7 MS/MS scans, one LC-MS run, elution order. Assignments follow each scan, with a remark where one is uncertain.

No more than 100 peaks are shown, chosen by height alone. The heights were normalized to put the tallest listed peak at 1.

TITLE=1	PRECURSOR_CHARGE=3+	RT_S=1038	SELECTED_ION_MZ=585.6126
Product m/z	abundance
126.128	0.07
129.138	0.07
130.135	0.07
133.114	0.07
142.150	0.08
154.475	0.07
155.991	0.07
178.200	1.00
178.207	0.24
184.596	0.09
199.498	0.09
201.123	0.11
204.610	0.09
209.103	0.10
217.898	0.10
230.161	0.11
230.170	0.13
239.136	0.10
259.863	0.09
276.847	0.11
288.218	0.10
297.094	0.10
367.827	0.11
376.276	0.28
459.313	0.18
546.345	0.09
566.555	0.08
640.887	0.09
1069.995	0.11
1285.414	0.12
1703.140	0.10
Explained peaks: none made
Interpretation: unknown

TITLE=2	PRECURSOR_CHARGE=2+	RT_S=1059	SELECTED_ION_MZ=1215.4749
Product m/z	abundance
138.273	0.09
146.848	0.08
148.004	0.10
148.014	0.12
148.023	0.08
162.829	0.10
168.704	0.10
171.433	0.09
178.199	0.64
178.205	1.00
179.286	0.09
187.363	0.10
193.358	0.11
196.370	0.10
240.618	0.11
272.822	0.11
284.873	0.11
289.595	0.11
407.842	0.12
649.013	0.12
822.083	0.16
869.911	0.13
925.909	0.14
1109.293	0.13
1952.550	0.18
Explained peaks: none made
Interpretation: unknown

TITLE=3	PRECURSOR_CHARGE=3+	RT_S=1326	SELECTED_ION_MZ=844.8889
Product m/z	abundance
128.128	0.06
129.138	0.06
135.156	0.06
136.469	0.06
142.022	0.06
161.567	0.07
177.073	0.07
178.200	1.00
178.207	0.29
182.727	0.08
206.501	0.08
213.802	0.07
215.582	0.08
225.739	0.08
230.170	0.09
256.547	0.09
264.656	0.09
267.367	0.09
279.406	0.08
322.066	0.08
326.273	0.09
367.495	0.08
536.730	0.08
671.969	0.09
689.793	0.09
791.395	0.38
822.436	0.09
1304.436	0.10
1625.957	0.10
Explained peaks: none made
Interpretation: unidentified

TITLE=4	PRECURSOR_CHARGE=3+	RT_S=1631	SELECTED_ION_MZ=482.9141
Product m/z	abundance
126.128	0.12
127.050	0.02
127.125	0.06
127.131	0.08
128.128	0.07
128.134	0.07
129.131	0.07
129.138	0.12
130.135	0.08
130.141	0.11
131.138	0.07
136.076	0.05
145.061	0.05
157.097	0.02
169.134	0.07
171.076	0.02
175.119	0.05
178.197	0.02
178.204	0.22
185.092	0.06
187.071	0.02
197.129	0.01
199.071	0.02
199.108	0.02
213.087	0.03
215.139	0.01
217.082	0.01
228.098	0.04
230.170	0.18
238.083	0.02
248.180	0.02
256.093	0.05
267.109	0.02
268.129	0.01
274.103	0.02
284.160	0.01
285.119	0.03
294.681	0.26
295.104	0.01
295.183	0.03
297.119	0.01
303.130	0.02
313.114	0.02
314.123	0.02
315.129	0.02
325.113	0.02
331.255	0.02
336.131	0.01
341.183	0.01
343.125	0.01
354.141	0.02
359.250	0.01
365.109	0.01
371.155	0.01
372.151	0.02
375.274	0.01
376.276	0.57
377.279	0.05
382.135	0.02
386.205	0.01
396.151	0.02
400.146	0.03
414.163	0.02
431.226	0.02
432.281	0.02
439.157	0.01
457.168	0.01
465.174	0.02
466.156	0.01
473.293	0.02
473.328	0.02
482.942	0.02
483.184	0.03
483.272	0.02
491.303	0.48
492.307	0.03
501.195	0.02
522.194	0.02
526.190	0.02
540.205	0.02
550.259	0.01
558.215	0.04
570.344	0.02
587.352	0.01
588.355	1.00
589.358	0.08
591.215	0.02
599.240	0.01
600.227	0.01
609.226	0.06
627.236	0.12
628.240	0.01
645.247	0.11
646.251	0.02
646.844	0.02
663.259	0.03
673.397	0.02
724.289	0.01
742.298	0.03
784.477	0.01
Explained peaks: none made
Interpretation: unidentified

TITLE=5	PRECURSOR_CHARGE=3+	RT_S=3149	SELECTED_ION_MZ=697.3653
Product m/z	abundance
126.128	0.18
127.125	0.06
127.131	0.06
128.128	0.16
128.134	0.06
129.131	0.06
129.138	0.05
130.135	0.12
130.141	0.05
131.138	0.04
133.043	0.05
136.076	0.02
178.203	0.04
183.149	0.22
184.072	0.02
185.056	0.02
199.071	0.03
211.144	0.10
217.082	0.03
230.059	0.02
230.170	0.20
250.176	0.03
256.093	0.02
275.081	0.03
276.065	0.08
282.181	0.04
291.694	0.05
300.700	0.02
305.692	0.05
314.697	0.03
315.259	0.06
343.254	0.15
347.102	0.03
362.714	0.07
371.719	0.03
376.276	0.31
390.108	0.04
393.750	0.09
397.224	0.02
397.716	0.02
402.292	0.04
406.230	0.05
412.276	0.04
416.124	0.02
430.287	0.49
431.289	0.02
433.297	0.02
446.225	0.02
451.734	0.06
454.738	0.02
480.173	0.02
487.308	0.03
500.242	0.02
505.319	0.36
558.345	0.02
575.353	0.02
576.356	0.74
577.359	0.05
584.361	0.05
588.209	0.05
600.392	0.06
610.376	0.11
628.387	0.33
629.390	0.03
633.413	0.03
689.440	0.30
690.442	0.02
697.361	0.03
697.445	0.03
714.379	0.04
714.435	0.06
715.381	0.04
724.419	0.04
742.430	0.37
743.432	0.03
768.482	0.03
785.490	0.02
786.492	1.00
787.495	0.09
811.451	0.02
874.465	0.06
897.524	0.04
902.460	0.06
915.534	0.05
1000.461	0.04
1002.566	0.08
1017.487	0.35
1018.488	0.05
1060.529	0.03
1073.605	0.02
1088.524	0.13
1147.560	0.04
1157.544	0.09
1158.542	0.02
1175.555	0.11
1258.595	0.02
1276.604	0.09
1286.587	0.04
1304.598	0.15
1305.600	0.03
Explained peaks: none made
Interpretation: unidentified

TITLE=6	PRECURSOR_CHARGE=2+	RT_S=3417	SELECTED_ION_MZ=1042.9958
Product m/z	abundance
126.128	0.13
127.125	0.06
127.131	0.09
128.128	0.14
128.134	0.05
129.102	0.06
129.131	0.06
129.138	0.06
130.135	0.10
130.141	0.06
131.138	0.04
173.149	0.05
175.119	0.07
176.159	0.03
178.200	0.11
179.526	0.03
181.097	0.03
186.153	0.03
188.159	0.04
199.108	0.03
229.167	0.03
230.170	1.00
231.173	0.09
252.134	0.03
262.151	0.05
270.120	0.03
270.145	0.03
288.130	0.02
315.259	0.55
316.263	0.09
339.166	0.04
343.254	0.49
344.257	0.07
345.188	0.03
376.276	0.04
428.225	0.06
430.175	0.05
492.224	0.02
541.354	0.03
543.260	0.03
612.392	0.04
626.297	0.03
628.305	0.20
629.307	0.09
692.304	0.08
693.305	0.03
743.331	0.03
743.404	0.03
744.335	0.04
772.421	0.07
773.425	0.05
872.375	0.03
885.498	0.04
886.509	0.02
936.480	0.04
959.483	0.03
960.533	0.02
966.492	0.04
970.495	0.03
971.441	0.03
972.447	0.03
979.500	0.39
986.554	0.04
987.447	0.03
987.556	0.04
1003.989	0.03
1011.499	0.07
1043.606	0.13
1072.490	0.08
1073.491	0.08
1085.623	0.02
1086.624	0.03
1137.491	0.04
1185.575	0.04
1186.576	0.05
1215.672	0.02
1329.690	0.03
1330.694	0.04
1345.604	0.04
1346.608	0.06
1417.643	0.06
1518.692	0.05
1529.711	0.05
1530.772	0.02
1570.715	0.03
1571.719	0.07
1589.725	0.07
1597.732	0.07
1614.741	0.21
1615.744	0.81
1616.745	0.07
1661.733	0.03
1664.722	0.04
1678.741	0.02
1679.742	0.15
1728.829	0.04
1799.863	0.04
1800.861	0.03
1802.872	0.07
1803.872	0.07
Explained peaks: reporter 126.128, reporter 127.125, reporter 127.131, reporter 128.128, reporter 128.134, reporter 129.131, reporter 129.138, reporter 130.135, reporter 130.141, reporter 131.138, y(1) 175.119, tag ion 230.170, tag ion isotope 231.173, PTA-H2O internal 252.134, y(2) 262.151, PTA internal 270.145, a(1) 315.259, a(1) isotope 316.263, b(1) 343.254, b(1) isotope 344.257, y(3)-CH4SO 345.188, PTAC(cam) internal 430.175, y(4)-CH4SO 492.224, b(3) 541.354, PTAC(cam)I internal 543.260, b(4) 612.392, y(6)-CH4SO 692.304, y(6)-CH4SO isotope 693.305, b(5) 772.421, b(5) isotope 773.425, b(6) 885.498, b(6) isotope 886.509, b(7) 986.554, b(7) isotope 987.556, b(8) 1085.623, b(8) isotope 1086.624, b(10) 1329.690, b(10) isotope 1330.694, y(15)-CH4SO 1678.741
Interpretation: (tmt)-IPTAC(cam)ITVEDAEM(ox)M(ox)SR
Posterior probability: 99%
Formula: C82[13C]4H146N21[15N]O31S3
Calculated monoisotopic mass: 2083.9791 Da
Precursor mass error: -1.0 ppm
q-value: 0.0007
Protein match: Carboxypeptidase Q (Cpq, Q9WVJ3)
Organism: Mus musculus

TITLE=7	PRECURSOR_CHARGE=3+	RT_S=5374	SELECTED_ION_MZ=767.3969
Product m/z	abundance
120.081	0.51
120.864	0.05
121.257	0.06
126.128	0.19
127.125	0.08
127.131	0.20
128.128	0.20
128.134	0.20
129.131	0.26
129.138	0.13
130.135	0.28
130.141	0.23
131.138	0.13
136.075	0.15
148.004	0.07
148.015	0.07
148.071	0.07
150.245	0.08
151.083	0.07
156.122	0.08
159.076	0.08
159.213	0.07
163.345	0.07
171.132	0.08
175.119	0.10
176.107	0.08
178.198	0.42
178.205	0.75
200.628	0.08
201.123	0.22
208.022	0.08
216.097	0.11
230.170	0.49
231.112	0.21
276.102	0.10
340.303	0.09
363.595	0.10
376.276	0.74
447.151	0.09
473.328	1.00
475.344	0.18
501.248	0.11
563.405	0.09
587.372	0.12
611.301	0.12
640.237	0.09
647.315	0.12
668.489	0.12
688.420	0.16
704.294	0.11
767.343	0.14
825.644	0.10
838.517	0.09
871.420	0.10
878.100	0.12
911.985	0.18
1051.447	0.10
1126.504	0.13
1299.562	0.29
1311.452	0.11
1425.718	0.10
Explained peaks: none made
Interpretation: no reliable match

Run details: This sample is of Mus musculus origin. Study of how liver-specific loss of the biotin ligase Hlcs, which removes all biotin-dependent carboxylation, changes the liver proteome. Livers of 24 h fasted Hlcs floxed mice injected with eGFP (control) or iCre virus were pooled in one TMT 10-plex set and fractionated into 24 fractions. Sample conditions: run type: fraction series; material: liver; genotype: Hlcs floxed; time: 24 h fasted; tmt mix: eGFP-injected control and iCre-injected Hlcs liver knockout; fraction: 14. Peptides were produced with trypsin as the protease. The fragmentation method was HCD, and the measurements were made on Orbitrap Fusion Lumos.